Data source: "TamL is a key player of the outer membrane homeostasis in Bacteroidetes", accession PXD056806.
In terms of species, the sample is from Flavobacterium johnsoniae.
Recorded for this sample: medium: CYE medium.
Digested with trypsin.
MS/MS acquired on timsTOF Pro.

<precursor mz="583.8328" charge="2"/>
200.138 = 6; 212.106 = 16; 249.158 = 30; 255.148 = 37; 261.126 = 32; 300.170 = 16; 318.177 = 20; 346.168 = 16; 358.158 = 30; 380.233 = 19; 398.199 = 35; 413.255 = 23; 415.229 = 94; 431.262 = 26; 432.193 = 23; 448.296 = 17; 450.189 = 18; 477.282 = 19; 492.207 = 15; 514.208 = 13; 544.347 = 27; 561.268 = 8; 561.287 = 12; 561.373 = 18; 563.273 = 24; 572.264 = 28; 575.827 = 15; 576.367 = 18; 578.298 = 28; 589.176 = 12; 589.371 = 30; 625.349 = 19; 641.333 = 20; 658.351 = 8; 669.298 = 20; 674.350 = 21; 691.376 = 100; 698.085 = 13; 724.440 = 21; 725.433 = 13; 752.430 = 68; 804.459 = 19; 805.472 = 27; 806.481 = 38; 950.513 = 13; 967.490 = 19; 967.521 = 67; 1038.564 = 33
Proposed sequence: KAYIIYPNGK
How sure: 99%
Mods: none
Monoisotopic mass: 1165.6495 Da
Precursor error: +1.3 ppm
Intensity explained: 46%
Bond coverage: 7 of 9
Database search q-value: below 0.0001
Observed mass: 1165.651 Da
Order not shown by the fragments: N8-K10
Peak assignments:
mz,ion
691.376,y(6)
415.229,y(4)
752.430,b(6)
967.521,y(8)
398.199,y(4)-NH3
1038.564,y(9)
589.371,b(5)
578.298,y(5)
724.440,a(6)
674.350,y(6)-NH3
318.177,y(3)
804.459,y(7)
561.373,a(5)
561.268,y(5)-NH3
200.138,b(2)